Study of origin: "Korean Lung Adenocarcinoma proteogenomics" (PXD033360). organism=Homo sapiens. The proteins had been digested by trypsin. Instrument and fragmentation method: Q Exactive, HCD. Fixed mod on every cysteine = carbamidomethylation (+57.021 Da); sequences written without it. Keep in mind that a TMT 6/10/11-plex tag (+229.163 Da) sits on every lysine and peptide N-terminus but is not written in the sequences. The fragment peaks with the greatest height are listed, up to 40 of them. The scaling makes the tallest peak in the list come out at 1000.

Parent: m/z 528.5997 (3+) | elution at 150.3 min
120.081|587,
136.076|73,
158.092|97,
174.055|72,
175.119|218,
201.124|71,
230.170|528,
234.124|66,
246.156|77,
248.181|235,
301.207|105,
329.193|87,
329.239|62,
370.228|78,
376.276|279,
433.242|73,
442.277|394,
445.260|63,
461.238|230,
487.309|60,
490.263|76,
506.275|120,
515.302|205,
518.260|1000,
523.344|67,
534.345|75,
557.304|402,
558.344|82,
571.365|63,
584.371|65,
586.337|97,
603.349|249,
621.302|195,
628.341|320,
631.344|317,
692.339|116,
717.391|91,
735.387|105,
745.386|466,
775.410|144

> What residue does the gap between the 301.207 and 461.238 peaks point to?
The two peaks differ by 160.031; this matches cysteine (C) with carbamidomethylation, residue mass 160.031.

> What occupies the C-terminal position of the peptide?
Residue: arginine (R).

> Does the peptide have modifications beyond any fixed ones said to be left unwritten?
The answer is yes: oxidation on M10.

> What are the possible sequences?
{"ACGLNFADLM(ox)AR": "secure"}

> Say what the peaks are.
- 120.08: immonium F
- 158.09: y1-NH3
- 175.12: y1
- 230.17: tag ion
- 246.16: y2
- 301.21: b1
- 329.19: y3-CH4SO
- 433.24: a2
- 442.28: y4-CH4SO
- 461.24: b2
- 490.26: a3
- 506.28: y4
- 518.26: b3
- 557.30: y5-CH4SO
- 603.35: a4
- 621.30: y5
- 628.34: y6-CH4SO
- 631.34: b4
- 692.34: y6
- 717.39: a5
- 745.39: b5
- 775.41: y7-CH4SO